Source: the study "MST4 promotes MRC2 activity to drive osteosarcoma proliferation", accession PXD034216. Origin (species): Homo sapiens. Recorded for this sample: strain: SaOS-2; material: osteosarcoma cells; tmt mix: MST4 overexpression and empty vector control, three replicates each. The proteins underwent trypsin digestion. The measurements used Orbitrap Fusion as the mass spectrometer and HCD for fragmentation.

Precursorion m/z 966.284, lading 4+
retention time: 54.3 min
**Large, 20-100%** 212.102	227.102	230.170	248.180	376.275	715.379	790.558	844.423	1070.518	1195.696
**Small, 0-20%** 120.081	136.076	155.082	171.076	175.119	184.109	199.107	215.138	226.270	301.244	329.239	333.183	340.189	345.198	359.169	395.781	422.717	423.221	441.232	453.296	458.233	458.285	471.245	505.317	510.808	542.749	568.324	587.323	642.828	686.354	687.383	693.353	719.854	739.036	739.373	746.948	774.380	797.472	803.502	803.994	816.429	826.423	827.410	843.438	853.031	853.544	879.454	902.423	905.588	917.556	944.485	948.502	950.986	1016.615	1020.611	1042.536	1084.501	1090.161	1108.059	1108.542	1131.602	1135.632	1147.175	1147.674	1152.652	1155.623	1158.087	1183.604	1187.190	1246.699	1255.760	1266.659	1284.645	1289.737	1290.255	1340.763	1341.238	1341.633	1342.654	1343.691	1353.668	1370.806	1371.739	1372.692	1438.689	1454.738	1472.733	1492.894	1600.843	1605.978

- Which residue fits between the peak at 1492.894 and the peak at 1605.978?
  The gap is 113.084, which matches leucine or isoleucine (L/I), residue mass 113.084.

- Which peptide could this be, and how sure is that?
  [+229.1629]-VEEQEPELTSTPNFVVEVIK[+229.1629]N[+0.9840]DDGK[+229.1629]K[+229.1629], very high, 99%

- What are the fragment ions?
  120.081 immonium F
184.109 int PN-28
199.107 int TP
212.102 int PN
215.138 int LT
227.102 int EP
230.170 whole tag
301.244 a1
329.239 b1
340.189 int PEL
359.169 int PNF
376.275 y1
395.781 y3(2+)
441.232 int PELT
453.296 y4(2+)
458.285 b2
510.808 y5(2+)
568.324 y6(2+)
587.323 b3
686.354 int PNFVVE
687.383 a4
715.379 b4
746.948 y7(2+)
790.558 y3
797.472 y15(3+)
803.502 y8(2+)
816.429 a5
826.423 b5-18
827.410 b5-17
844.423 b5
853.031 y9(2+)
905.588 y4
917.556 y10(2+)
1016.615 y12(2+)
1020.611 y5
1070.518 b7
1090.161 y13(2+)
1135.632 y6
1147.175 y14(2+)
1147.674 y14(2+) iso1
1183.604 b8
1187.190 y15-17(2+)
1195.696 y15(2+)
1266.659 b9-18
1284.645 b9
1289.737 y17(2+)
1353.668 b10-18
1454.738 b11-18
1472.733 b11
1492.894 y7
1605.978 y8